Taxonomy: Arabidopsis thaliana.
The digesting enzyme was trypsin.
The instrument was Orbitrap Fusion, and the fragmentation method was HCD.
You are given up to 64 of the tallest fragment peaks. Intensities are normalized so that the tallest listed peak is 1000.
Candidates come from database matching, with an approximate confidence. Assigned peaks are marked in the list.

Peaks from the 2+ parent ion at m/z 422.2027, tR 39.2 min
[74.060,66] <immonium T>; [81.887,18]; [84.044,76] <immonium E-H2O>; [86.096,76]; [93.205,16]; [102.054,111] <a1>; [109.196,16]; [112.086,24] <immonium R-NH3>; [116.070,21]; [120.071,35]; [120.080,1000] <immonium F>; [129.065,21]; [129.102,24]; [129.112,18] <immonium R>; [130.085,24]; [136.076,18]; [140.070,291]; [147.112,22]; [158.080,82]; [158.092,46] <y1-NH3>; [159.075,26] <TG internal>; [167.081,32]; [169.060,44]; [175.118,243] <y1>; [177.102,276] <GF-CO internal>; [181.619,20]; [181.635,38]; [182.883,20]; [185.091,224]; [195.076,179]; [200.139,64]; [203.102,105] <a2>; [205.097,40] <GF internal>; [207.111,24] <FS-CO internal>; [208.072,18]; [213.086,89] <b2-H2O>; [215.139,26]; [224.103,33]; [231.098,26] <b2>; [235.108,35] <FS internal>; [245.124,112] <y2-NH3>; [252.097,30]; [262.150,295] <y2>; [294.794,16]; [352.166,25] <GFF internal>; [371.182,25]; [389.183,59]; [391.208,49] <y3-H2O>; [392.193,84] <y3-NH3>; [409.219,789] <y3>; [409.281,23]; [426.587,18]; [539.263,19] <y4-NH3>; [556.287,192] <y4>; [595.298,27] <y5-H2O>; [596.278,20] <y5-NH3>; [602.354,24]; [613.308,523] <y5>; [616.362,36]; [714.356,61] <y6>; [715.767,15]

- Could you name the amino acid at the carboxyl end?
  Residue: arginine (R).

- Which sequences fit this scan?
  ETGFFSR (0.99)

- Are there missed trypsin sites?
  No.

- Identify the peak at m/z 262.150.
  Ion y2 is the peak at m/z 262.150: the last 2 residues (SR), charge 1+.

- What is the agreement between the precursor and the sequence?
  The m/z calculates to 422.2034, so the error is -1.7 ppm.